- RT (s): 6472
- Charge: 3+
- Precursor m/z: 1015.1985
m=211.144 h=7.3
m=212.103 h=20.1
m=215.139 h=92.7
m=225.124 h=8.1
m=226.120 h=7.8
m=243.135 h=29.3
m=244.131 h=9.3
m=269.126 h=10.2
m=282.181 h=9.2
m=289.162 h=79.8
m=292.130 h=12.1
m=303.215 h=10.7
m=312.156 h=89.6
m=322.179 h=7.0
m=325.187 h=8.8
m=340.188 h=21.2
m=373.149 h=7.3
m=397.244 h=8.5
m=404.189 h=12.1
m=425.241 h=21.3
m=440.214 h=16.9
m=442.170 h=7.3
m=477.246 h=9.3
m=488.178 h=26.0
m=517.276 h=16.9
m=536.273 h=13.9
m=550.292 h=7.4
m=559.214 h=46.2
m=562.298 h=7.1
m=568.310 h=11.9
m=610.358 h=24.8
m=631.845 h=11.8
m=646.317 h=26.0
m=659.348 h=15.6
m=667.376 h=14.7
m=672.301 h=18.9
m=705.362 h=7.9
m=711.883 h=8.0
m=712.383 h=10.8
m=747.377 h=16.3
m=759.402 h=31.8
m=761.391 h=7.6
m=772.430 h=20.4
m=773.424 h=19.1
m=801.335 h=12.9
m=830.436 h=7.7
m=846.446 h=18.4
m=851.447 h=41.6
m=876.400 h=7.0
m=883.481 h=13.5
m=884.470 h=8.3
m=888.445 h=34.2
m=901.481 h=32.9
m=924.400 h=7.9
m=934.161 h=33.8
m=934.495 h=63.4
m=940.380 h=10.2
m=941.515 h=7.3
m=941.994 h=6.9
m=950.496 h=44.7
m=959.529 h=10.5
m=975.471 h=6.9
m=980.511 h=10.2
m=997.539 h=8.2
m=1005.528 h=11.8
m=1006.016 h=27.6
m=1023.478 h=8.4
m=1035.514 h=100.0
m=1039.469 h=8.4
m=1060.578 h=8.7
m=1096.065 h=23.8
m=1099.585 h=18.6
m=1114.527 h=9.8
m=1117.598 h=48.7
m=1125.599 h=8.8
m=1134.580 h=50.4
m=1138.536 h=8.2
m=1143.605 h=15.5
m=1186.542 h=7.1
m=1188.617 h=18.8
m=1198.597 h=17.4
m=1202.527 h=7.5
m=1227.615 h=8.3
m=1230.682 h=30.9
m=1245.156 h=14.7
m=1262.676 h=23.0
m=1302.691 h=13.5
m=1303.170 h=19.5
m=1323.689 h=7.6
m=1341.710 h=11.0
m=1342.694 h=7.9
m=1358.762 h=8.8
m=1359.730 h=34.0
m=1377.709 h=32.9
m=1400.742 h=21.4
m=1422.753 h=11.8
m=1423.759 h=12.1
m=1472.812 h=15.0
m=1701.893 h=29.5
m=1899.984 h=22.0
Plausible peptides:
#1 ELPVDLK[Carboxymethyl]YQPTPNIDKVFEIEIDGGR (leaning, 75%)
Ion assignments: {"y3": 289.162, "y4": 404.189, "y5": 517.276, "y6": 646.317, "y7": 759.402, "y8": 888.445, "y9": 1035.514, "y10": 1134.580, "y11": 1262.676, "y11++": 631.845, "y12": 1377.709, "y15": 1701.893, "y15++": 851.447, "y17": 1899.984, "y17++": 950.496, "y19++": 1096.065, "y22++": 1303.170, "b2": 243.135, "b3": 340.188, "b6": 667.376, "b11": 1342.694, "y17-NH3++": 941.994, "y18-H2O++": 1005.528, "y18-NH3++": 1006.016, "b2-H2O": 225.124, "b3-H2O": 322.179, "b5-H2O": 536.273, "a2": 215.139, "int(LP)": 211.144, "int(PN)": 212.103, "int(QP)": 226.120, "int(DK)": 244.131, "int(YQ)": 292.130, "int(PVD)": 312.156, "int(PNI)": 325.187, "int(LPVD)": 425.241, "int(PNID)": 440.214, "int(PNIDK)": 568.310}

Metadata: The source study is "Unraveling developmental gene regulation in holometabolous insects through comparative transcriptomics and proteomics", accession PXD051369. Species sampled: Bombyx mori. Experimental condition: material: whole animal; time: egg, freshly laid (white); stage: egg. The protease here was trypsin. Measured on Orbitrap Exploris 480 (HCD).